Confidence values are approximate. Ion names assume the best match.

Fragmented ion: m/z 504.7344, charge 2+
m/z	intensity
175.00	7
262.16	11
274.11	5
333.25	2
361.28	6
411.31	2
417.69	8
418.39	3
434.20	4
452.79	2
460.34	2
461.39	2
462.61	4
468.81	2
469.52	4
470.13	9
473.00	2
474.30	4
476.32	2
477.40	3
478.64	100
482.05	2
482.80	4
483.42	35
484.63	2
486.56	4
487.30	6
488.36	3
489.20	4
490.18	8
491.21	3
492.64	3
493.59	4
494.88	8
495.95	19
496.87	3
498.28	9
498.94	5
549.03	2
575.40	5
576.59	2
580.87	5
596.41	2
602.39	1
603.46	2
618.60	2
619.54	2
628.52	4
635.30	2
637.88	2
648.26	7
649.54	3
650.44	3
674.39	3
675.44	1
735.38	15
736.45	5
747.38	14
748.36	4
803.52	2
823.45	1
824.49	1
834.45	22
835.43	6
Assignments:
| m/z | ion |
|---|---|
| 262.16 | y(2) +SR |
| 361.28 | y(3) +V |
| 575.40 | y(5) +DV |
| 735.38 | y(6) +C(cam) |
| 834.45 | y(7) +V |
| 274.11 | b(2) +(carb)-MV |
| 434.20 | b(3) +C(cam) |
| 648.26 | b(5) +DV |
| 747.38 | b(6) +V |
| 495.95 | precursor-H2O^2 |
| 576.59 | y(5) isotope |
| 736.45 | y(6) isotope |
| 748.36 | b(6) isotope |
| 835.43 | y(7) isotope |
Putative peptide: (carb)-MVC(cam)DVVSR (very likely, 90%)
Modifications: carbamylation on the N-terminus and carbamidomethylation on C3
Elemental formula: C39H69N13O14S2
Calculated mass: 1007.4528 Da
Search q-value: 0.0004
Protein match: Guanine nucleotide-binding protein G(o) subunit alpha (Gnao1, P18872)
Protein positions: 106-113
Measured neutral mass: 1007.454 Da

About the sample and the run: The biological material was derived from Mus musculus. Proteins were cut into peptides with trypsin. The peptide ions were fragmented by CID; the mass spectrometer was Orbitrap Fusion ETD. Fragment tolerance: 0.5 m/z.